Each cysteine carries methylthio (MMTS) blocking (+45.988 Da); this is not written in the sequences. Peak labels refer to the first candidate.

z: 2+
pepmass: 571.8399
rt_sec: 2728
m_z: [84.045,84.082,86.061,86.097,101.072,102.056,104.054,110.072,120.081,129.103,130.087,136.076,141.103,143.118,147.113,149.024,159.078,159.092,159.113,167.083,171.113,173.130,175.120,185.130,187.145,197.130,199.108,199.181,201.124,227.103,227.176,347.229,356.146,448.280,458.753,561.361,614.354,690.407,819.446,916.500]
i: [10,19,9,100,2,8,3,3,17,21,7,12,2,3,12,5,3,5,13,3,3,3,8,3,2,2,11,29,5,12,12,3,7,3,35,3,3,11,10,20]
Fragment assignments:
mz,ion
147.113,y1 +K
347.229,y3 +SL
448.280,y4 +T
561.361,y5 +I
690.407,y6 +E
819.446,y7 +E
916.500,y8 +P
458.753,y8 2+
227.176,b2 +IL
129.103,y1-H2O
130.087,y1-NH3
199.181,a2
173.130,internal-SL-CO
199.108,internal-PE-CO
201.124,internal-SL
227.103,internal-PE
356.146,internal-PEE
84.045,imm E-H2O
84.082,imm K-NH3
86.097,imm L/I
102.056,imm E
Assignment: ILPEEITSLK (confident, 99%)
Chemical formula: C52H91N11O17
Monoisotopic mass: 1141.6594 Da
Mass error: +5.1 ppm
Bond coverage: 7 of 9
Organism: Mus musculus
Measured neutral mass: 1141.665 Da

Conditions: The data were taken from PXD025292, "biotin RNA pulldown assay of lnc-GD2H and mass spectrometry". Biological source: Mus musculus. Sample details: strain: C2C12; material: myoblast cell protein extract; treatment: biotinylated lnc-GD2H RNA pulldown; extract: streptavidin RNA pulldown, excised gel band. The protease used was trypsin. Instrument used: Q Exactive.